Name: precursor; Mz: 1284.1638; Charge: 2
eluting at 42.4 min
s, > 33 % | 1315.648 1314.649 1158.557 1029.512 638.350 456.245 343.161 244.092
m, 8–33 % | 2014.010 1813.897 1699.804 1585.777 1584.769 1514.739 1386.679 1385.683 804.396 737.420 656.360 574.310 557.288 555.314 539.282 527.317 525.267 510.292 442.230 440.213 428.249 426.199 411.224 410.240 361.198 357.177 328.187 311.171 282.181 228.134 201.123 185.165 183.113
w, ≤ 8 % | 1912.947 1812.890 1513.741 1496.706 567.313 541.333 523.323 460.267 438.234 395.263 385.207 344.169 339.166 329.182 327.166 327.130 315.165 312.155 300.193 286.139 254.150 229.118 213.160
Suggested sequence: VLDGAVTVLDAQAGVEPQTENVWR
P(correct): 99%
Other possibilities: none in contention
Modifications: none
Molecular formula: C112H179N31O38
Calculated mass: 2566.3027 Da
Error: +4.0 ppm
Bond coverage: 18 of 23
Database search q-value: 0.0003
Observed mass: 2566.313 Da
What each peak is: 183.11 VT-H2O internal | 185.17 a2 | 201.12 VT internal | 213.16 b2 | 228.13 GAV internal | 229.12 LD internal | 244.09 EN internal | 286.14 LDG internal | 300.19 a3 | 327.17 PQT internal | 328.19 b3 | 329.18 GAVT internal | 343.16 ENV internal | 344.17 y2-NH3 | 357.18 LDGA internal | 361.20 y2 | 385.21 b4 | 428.25 a5 | 438.23 b5-H2O | 456.25 b5 | 460.27 y3 | 527.32 a6 | 555.31 b6 | 557.29 y4-NH3 | 574.31 y4 | 638.35 b7-H2O | 656.36 b7 | 737.42 b8-H2O | 804.40 y6 | 1029.51 y8 | 1158.56 y9 | 1314.65 y11 | 1315.65 y11+i | 1385.68 y12 | 1386.68 y12+i | 1496.71 y13-NH3 | 1513.74 y13 | 1584.77 y14 | 1585.78 y14+i | 1699.80 y15 | 1812.89 y16

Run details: The digestion used trypsin. Spectra were recorded on Q Exactive using HCD fragmentation.